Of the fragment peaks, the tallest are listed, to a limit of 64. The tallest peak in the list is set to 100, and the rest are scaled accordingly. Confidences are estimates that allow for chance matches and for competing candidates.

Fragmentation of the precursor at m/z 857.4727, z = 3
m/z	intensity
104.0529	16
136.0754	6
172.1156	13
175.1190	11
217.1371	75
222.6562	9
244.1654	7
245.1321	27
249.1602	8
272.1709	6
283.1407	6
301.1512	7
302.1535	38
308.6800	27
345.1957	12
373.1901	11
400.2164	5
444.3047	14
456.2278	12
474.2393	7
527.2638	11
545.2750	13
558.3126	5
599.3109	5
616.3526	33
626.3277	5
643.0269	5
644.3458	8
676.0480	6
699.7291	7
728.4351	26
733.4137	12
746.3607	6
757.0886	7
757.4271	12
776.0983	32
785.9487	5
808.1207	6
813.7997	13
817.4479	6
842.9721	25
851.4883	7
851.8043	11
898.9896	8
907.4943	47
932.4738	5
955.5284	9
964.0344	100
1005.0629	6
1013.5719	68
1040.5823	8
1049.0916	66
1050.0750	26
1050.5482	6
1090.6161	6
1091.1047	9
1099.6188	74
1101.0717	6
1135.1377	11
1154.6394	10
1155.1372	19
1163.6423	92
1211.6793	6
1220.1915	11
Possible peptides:
1) MLGATAVLENDKVIGIITDGDIRR (very high)
Elemental formula: C110H192N32O36S | Calculated monoisotopic mass: 2569.3898 Da | Explained intensity: 85% | Source protein: KpsF/GutQ family protein (Celly_0031, F0RFC4) | Protein's organism: Cellulophaga lytica | Residues the ladder does not order: K12-I14, G15-D19, G20-D21, I22-R23
Ion assignments: 104.0529 = M immonium; 175.1190 = y1; 217.1371 = a2; 222.6562 = y3++; 245.1321 = b2; 301.1512 = internal GATA; 302.1535 = b3; 308.6800 = y5++; 345.1957 = a4; 373.1901 = b4; 444.3047 = y3; 456.2278 = b5-H2O; 474.2393 = b5; 527.2638 = b6-H2O; 545.2750 = b6; 558.3126 = y10++; 616.3526 = y5; 626.3277 = b7-H2O; 644.3458 = b7; 728.4351 = y13++; 757.0886 = y21+++; 757.4271 = b8; 776.0983 = y22+++; 785.9487 = y14++; 842.9721 = y15++; 851.8043 = parent-NH3+++; 907.4943 = y16++; 955.5284 = y17-NH3++; 964.0344 = y17++; 1005.0629 = y18-NH3++; 1013.5719 = y18++; 1040.5823 = y9-H2O; 1049.0916 = y19++; 1090.6161 = y20-H2O++; 1091.1047 = y20-NH3++; 1099.6188 = y20++; 1135.1377 = y21++; 1154.6394 = y22-H2O++; 1155.1372 = y22-NH3++; 1163.6423 = y22++; 1211.6793 = y11-NH3; 1220.1915 = y23++

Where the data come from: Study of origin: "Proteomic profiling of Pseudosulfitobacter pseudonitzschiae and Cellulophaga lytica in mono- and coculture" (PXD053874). Species in the dataset: Cellulophaga lytica and Pseudosulfitobacter pseudonitzschiae. Sample conditions: material: cells from agar colonies; medium: RMAR agar (1.2% agar). Protease for the digest: trypsin. The fragmentation method was HCD, and the measurements were made on Orbitrap Exploris 480.